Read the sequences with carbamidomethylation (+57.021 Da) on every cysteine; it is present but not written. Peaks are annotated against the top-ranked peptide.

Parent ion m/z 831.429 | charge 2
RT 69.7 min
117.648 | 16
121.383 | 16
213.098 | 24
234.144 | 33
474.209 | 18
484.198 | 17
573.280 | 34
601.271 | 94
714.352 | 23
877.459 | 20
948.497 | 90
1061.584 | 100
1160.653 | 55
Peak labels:
| m/z | ion |
|---|---|
| 234.144 | y2 |
| 573.280 | a6 |
| 601.271 | b6 |
| 714.352 | b7 |
| 877.459 | y9 |
| 948.497 | y10 |
| 1061.584 | y11 |
| 1160.653 | y12 |
Putative peptide: GGYSHVIAALTATGESK [fairly confident, 90%]
PTMs: none; Explained intensity: 83%; Bond coverage: 5 of 16; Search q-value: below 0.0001; Protein: UDP-N-acetylglucosamine 1-carboxyvinyltransferase (murA, A0ACD4B1I0); Position in protein: 410-426; Measured neutral mass: 1660.843 Da; Stretches of unproven order: G1-H5, A9-E15, S16-K17

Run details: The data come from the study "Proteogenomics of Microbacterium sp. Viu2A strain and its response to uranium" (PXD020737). Species of origin: Microbacterium sp. Proteins separated briefly by SDS-PAGE, excised as polyacrylamide bands, trypsin-digested; peptides analysed by nanoLC-MS/MS on a Q Exactive HF with a 180-min gradient. Conditions of this sample: strain: Viu2A. Enzyme: trypsin. Acquired on Q Exactive HF.